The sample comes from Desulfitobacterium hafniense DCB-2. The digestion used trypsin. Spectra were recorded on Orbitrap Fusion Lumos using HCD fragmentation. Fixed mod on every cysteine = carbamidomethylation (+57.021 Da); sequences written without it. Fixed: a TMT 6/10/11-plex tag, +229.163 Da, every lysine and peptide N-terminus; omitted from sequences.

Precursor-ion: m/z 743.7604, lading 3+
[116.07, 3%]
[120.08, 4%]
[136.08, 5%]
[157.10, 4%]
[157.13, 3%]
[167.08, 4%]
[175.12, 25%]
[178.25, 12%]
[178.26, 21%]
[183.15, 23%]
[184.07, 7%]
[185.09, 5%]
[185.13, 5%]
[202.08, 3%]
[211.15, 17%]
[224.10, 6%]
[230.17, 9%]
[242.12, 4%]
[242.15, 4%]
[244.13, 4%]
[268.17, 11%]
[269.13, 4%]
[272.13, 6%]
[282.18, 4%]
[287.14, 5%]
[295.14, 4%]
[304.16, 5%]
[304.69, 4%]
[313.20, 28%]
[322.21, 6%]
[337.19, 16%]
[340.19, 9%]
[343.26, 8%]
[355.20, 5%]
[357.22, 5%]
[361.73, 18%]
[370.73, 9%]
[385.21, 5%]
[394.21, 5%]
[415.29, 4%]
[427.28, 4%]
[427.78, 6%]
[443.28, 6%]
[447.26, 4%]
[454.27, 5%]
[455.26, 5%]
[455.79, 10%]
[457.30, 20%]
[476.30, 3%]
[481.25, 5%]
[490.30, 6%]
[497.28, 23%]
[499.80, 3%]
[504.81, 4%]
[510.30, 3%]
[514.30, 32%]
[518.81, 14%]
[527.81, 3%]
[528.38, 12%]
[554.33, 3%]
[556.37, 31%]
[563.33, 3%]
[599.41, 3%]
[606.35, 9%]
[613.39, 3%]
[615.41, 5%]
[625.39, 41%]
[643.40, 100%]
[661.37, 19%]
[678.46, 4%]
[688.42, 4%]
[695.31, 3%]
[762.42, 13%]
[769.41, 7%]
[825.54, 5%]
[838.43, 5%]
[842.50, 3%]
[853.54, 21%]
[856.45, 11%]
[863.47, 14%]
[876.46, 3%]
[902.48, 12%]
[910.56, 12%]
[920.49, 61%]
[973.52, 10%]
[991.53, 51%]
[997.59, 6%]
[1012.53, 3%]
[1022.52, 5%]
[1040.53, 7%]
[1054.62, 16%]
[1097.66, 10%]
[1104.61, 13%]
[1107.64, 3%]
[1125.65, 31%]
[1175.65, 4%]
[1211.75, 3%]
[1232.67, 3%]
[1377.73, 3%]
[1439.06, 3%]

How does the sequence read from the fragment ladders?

The precursor's neutral mass is 2228.259 Da, given m/z 743.7604 and charge 3+.

The y-ion series, read from the C-terminus, with a start of 19.018 (water plus a proton):
y1 175.12: +156.10 = R
y2 304.16: +129.04 = E
y4 514.30: +210.14 = perhaps L/I + P (order unknown)
y5 661.37: +147.07 = F
y6 762.42: +101.05 = T
y7 863.47: +101.05 = T
y8 920.49: +57.02 = G
y9 991.53: +71.04 = A
y10 1104.61: +113.08 = L/I
y11 1175.65: +71.04 = A
y12 1232.67: +57.02 = G
Step from the final y ion to the whole peptide (MH+): 996.60 = a gap, not read here

b ladder from the N-terminus, baseline proton = 1.007:
b1 343.26: +342.25 = L/I with the terminal +229.16
b2 457.30: +114.04 = N
b3 556.37: +99.07 = V
b4 643.40: +87.03 = S
b6 853.54: +210.14 = perhaps L/I + P (order unknown)
b7 910.56: +57.02 = G
b8 997.59: +87.03 = S
b9 1054.62: +57.03 = G
b10 1125.65: +71.03 = A

Putting the steps together: LNVS<gap 210.14>GSGALAGTTF<gap 210.14>ER. This is not a full sequence. Any L could be I.

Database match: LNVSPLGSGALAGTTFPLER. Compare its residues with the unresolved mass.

PL weighs 210.137, for the gap of 210.14.
PL weighs 210.137, for the gap of 210.14.
Whole peptide: calculated 2228.237 Da, measured 2228.259.

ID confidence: 99%
Ion assignments: 643.40 [b4], 920.49 [y8], 991.53 [y9], 625.39 [b4-H2O], 514.30 [y4], 1125.65 [b10], 556.37 [b3], 175.12 [y1], 183.15 [internal PL-CO], 497.28 [y4-NH3], 853.54 [b6], 457.30 [b2], 661.37 [y5], 211.15 [internal PL], 1054.62 [b9], 863.47 [y7], 1104.61 [y10], 762.42 [y6], 528.38 [a3], 910.56 [b7], 902.48 [y8-H2O], 268.17 [internal PLG], 973.52 [y9-H2O], 1097.66 [a10], 230.17 [cleaved tag], 340.19 [internal PLE], 343.26 [b1], 184.07 [internal GSG-H2O], 997.59 [b8], 287.14 [y2-NH3], 185.13 [internal AL], 615.41 [a4], 825.54 [a6], 185.09 [internal SP], 355.20 [internal SPLG], 304.16 [y2], 120.08 [immonium F], 242.15 [internal GAL], 167.08 [internal SP-H2O], 1175.65 [y11], 157.10 [internal SP-CO], 1107.64 [b10-H2O], 202.08 [internal GSG], 157.13 [internal AL-CO], 1232.67 [y12]